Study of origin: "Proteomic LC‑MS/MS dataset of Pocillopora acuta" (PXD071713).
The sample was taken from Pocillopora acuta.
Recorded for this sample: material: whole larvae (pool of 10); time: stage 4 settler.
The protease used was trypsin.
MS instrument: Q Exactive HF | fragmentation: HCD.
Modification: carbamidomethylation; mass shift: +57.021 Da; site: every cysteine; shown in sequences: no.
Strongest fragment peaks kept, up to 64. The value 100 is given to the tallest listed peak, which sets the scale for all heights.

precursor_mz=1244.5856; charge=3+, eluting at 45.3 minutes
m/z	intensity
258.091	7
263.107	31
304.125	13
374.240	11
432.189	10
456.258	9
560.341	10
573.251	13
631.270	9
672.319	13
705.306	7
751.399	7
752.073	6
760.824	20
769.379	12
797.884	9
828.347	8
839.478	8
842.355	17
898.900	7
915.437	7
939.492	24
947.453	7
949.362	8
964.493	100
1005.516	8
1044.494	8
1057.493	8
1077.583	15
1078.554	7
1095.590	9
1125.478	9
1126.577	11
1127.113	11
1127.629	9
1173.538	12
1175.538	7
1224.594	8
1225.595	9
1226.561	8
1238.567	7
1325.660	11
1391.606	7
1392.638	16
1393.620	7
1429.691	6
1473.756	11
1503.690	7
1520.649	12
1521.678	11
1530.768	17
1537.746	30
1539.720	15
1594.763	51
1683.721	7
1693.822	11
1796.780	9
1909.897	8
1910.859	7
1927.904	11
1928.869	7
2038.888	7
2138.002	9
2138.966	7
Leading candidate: SNEELVKDEEAM[Oxidation]EYLLEVGPDTM[Oxidation]IPCFSVNLK
Confidence: 99%
PTMs: oxidation on M12 and oxidation on M23
Elemental formula: C161H255N37O58S3
Calculated mass: 3730.7304 Da
Mass error: +1.2 ppm
Share of listed intensity explained: 60%
Precursor neutral mass: 3730.735 Da
Residues whose order the peaks leave open: S1-L5, K7-D8, A11-M12, P20-D21, P25-F27, S28-V29, N30-K32
Annotation:
m/z 964.493: y8
m/z 1594.763: y14
m/z 1537.746: y13
m/z 760.824: b13^2
m/z 842.355: b14^2
m/z 1530.768: y14-64
m/z 1077.583: y9
m/z 672.319: b6
m/z 573.251: b5
m/z 769.379: y13^2
m/z 1520.649: b13
m/z 1173.538: b10
m/z 1693.822: y15
m/z 1325.660: y11
m/z 374.240: y3
m/z 560.341: y5
m/z 797.884: y14^2
m/z 2138.002: b18
m/z 1225.595: y10 isotope
m/z 1796.780: b15
m/z 1224.594: y10
m/z 1226.561: b11-18
m/z 1044.494: b9
m/z 1909.897: b16
m/z 947.453: y8-17
m/z 1391.606: b12
m/z 1683.721: b14
m/z 2038.888: b17
m/z 1238.567: prec-18^3
m/z 258.091: int(PC)
m/z 898.900: b15^2
m/z 915.437: b8
m/z 705.306: int(PCFSVN)